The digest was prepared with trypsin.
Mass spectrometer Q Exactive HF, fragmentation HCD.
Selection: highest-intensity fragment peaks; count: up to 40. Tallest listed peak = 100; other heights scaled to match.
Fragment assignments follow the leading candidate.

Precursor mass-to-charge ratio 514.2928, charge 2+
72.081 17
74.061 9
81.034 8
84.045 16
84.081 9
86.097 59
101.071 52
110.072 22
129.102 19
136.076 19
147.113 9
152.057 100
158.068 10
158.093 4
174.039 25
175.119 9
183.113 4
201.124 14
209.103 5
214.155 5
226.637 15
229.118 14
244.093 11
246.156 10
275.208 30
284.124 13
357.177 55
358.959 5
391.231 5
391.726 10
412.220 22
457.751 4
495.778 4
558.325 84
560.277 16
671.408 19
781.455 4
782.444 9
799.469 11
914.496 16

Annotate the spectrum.
y1 (147.113), y2 (275.208), y5 (558.325), y6 (671.408), y7 (799.469), y8 (914.496), y8++ (457.751), b2 (229.118), b3 (357.177), y1-H2O (129.102), y7-H2O (781.455), y7-NH3 (782.444), y7-H2O++ (391.231), y7-NH3++ (391.726), a2 (201.124), int. DQ (244.093), int. PAD (284.124), int. PADK (412.220), imm(Q-NH3) (84.045), imm(K-NH3) (84.081), imm(L/I) (86.097), imm(Q) (101.071)

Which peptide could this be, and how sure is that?
#1 LDQLPADKK (prob. 0.99)

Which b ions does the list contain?
b2 and b3.

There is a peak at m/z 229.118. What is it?
The peak at m/z 229.118 is b2: the first 2 residues (LD), charge 1+.

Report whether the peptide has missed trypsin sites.
The enzyme failed to cut after K8, giving a count of 1.